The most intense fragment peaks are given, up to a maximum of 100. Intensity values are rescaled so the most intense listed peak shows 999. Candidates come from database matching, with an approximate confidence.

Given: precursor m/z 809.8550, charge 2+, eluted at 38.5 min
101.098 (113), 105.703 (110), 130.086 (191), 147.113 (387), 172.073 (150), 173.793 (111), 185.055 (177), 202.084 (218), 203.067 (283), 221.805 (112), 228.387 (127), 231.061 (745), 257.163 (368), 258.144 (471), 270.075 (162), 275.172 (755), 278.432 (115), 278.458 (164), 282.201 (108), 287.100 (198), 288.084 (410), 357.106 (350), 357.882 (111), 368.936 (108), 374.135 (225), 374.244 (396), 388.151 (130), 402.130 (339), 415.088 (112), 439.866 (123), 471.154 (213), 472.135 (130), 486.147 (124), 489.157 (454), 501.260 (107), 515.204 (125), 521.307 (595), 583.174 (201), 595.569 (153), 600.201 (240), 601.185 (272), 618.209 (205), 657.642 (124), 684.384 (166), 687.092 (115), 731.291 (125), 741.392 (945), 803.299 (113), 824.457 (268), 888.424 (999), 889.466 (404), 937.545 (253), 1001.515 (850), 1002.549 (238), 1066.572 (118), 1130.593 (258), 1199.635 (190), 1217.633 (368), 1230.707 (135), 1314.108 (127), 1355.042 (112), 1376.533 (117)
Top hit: DDGNSEIM(ox)GYFVQK [very high]
Elemental formula: C69H103N17O26S
Calculated monoisotopic mass: 1617.6981 Da
Bonds covered: 12 of 13
Protein's organism: Homo sapiens
Measured neutral mass: 1617.695 Da
Residues whose order the peaks leave open: none
Peak annotations:
ion	m/z
y1 +K	147.113
y2 +Q	275.172
y3 +V	374.244
y4 +F	521.307
y5 +Y	684.384
y6 +G	741.392
y7 +M(ox)	888.424
y8 +I	1001.515
y8^2	501.260
b2 +DD	231.061
b3 +G	288.084
b4 +N	402.130
b5 +S	489.157
b6 +E	618.209
b7 +I	731.291
y1-NH3	130.086
y2-H2O	257.163
y2-NH3	258.144
b3-H2O	270.075
b5-H2O	471.154
b5-NH3	472.135
b6-H2O	600.201
b6-NH3	601.185
a2	203.067
int(GN)	172.073
int(NS)	202.084
int(DGN)	287.100

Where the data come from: The material is from Homo sapiens. Protein cleavage by trypsin. Fragmentation was carried out by HCD.